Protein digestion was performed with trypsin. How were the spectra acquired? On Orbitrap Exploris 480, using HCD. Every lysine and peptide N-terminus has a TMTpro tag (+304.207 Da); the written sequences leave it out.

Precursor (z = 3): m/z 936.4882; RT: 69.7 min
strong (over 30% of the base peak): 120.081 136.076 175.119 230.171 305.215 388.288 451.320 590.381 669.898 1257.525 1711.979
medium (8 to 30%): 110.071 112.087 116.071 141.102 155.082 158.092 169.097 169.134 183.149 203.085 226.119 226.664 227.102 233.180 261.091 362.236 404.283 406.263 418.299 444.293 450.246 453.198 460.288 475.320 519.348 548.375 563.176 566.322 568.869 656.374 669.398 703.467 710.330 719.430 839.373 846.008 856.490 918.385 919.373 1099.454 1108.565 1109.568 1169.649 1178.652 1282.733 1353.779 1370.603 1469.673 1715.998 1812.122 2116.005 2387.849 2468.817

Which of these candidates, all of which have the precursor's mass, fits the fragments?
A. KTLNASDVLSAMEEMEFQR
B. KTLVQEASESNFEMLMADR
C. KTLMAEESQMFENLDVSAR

KTLNASDVLSAMEEMEFQR, option A. Matches (b and y ions) = 11 for A, 1 for B and 1 for C.

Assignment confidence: very strong, 98%
What each peak is:
- y1, 175.119
- y3, 450.246
- y5, 710.330
- y6, 839.373
- y8, 1099.454
- y10, 1257.525
- y11, 1370.603
- y12, 1469.673
- b5++, 568.869
- b7++, 669.898
- b8++, 719.430
- y1-NH3, 158.092
- b11-H2O++, 846.008
- imm. R-NH3, 112.087
- imm. F, 120.081
- cleaved tag, 305.215